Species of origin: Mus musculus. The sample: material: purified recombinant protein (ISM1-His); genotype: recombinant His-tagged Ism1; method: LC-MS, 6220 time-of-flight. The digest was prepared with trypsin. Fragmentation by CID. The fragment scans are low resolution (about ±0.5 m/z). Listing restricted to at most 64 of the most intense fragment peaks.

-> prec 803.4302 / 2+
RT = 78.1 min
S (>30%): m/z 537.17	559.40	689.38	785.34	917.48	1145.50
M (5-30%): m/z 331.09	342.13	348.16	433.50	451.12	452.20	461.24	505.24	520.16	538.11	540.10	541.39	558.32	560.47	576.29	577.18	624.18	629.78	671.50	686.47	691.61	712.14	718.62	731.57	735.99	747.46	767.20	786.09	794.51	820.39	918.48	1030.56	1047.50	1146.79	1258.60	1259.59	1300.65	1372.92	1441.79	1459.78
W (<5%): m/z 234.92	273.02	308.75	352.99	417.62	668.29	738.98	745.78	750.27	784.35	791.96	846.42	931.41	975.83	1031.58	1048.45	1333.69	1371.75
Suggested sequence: SFLLDLPNFPDLSK - 99%
PTMs: none | Matched intensity: 61% | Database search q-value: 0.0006
Fragment assignments: 348.16 (b3), 461.24 (b4), 541.39 (y5-H2O), 558.32 (b5-H2O), 559.40 (y5), 560.47 (y5 isotope), 576.29 (b5), 577.18 (b5 isotope), 629.78 (y11^2), 671.50 (b6-H2O), 686.47 (y12^2), 689.38 (b6), 794.51 (prec-H2O^2), 820.39 (y7), 917.48 (y8), 918.48 (y8 isotope), 1030.56 (y9), 1031.58 (y9 isotope), 1047.50 (b9), 1048.45 (b9 isotope), 1145.50 (y10), 1258.60 (y11), 1259.59 (b11), 1371.75 (y12), 1441.79 (b13-H2O), 1459.78 (b13)